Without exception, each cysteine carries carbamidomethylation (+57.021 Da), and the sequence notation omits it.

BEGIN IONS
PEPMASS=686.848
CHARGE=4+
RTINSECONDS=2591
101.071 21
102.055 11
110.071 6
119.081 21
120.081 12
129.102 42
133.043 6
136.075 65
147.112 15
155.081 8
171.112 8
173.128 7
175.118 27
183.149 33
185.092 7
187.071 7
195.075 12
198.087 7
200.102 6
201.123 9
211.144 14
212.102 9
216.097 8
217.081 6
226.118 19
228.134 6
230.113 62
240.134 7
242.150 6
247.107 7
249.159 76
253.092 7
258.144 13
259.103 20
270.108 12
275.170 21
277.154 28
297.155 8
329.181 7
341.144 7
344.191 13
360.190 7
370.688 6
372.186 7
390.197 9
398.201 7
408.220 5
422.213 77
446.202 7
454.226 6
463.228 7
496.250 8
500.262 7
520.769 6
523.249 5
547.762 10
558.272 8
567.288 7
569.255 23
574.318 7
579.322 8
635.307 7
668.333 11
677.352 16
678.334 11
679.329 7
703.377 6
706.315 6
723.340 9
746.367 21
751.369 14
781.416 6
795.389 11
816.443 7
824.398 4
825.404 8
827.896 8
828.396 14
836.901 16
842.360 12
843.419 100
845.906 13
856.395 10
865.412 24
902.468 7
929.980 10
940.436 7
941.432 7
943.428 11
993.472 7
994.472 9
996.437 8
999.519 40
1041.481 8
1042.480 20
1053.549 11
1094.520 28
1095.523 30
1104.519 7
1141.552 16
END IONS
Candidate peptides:
  QTHVAADQGQEKPQATPLPGDALDQK with an M+1 precursor (90%)
Theoretical neutral mass: 2742.3573 Da | Cleavages seen: 11 of 25 | Protein's organism: Homo sapiens | Observed mass: 2743.363 Da (M+1 peak) | Stretches of unproven order: Q1-T2, H3-D7, Q8-P13, Q14-A15, P17-L18, G20-D21, A22-L23
Assigned peaks: 101.071: a1, 102.055: imm(E), 110.071: imm(H), 129.102: y1-H2O, 147.112: y1, 212.102: b2-H2O, 230.113: b2, 242.150: internal VAA, 258.144: y2-NH3, 270.108: internal PGD, 275.170: y2, 297.155: internal PQA, 341.144: internal PGDA, 372.186: y3-H2O, 390.197: y3, 398.201: internal PQAT, 422.213: y8^2+, 446.202: b9-NH3^2+, 454.226: internal PGDAL, 569.255: internal PGDALD, 574.318: y5, 677.352: y13^2+, 706.315: b7-NH3, 723.340: b7, 746.367: y7, 781.416: y15-NH3^2+, 795.389: b15^2+, 825.404: y8-H2O, 836.901: b16-H2O^2+, 843.419: y8, 845.906: b16^2+, 1053.549: y10

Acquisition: Source organism: Homo sapiens. The sample: method: strong cation exchange fractionation; extract: strong cation exchange peptide fraction; fraction: SCX fraction 4. The digest was prepared with trypsin. Fragmentation = HCD.